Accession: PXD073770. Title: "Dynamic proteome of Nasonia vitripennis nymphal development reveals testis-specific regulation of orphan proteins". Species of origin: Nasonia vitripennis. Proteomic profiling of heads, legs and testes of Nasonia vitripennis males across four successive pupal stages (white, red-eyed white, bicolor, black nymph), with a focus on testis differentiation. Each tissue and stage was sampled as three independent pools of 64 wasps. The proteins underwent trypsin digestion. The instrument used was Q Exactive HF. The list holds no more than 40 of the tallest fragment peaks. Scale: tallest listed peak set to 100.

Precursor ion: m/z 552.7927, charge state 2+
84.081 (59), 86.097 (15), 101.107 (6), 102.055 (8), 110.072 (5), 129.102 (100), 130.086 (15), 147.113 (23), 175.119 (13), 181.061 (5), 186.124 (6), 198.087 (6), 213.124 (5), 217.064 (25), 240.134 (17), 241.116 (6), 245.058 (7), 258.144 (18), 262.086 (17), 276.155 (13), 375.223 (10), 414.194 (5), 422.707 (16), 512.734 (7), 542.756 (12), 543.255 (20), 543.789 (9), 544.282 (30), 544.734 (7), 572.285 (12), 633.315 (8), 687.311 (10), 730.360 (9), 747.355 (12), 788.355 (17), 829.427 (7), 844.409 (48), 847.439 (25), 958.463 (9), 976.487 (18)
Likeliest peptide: KETEEIVEK [0.99]
Monoisotopic mass: 1103.5710 Da; Error: -0.2 ppm; Matched intensity: 60%; Organism: Nasonia vitripennis; Observed mass: 1103.571 Da; Stretches of unproven order: T3-I6
Ion assignments:
mz,ion
147.113,y(1)
276.155,y(2)
375.223,y(3)
847.439,y(7)
976.487,y(8)
258.144,b(2)
730.360,b(6)
829.427,b(7)
958.463,b(8)
129.102,y(1)-H2O
130.086,y(1)-NH3
240.134,b(2)-H2O
241.116,b(2)-NH3
101.107,a(1)
543.789,precursor-H2O(2+)
544.282,precursor-NH3(2+)
84.081,Imm-K-NH3
86.097,Imm-L/I
102.055,Imm-E